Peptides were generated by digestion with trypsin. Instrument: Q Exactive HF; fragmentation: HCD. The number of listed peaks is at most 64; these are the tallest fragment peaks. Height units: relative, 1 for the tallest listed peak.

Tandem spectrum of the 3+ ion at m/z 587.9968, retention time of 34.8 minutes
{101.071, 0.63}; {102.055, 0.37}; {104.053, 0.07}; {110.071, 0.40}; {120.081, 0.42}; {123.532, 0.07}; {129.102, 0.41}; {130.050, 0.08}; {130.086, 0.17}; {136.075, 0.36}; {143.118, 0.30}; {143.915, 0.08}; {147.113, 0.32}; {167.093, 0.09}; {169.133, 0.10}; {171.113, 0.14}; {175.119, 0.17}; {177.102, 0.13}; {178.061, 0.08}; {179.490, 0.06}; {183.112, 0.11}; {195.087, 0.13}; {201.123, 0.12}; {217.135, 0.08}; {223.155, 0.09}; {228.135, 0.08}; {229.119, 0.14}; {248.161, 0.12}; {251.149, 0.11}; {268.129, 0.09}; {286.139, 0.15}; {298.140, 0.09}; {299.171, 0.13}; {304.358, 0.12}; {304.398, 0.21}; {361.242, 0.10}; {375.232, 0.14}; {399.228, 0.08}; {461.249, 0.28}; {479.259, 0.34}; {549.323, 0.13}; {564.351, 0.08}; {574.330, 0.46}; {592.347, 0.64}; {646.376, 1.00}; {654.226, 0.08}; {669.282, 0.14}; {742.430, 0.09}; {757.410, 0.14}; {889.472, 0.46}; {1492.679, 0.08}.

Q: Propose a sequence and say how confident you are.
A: EVLHLPAEVQPSTLTK
Match confidence: 99%
Alternative assignments: -

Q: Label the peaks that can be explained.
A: 101.071 Imm-Q, 102.055 a1, 110.071 Imm-H, 129.102 y1-H2O, 130.086 y1-NH3, 147.113 y1, 201.123 a2, 223.155 internal-LH-CO, 228.135 internal-VQ, 229.119 b2, 248.161 y2, 251.149 internal-LH, 268.129 internal-PST-H2O, 286.139 internal-PST, 298.140 internal-PAE, 361.242 y3, 461.249 b4-H2O, 479.259 b4, 549.323 y5, 564.351 a5, 574.330 b5-H2O, 592.347 b5, 646.376 y6, 742.430 b7-H2O, 757.410 y7-NH3, 889.472 b8

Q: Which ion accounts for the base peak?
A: The identity of the m/z 646.376 peak is y6: the last 6 residues (PSTLTK), charge 1+.

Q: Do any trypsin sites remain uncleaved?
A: No site was missed.

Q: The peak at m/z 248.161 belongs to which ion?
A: You are looking at y2 at m/z 248.161, which corresponds to the last 2 residues (TK), charge 1+.

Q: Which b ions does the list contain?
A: b2, b4, b5 and b8.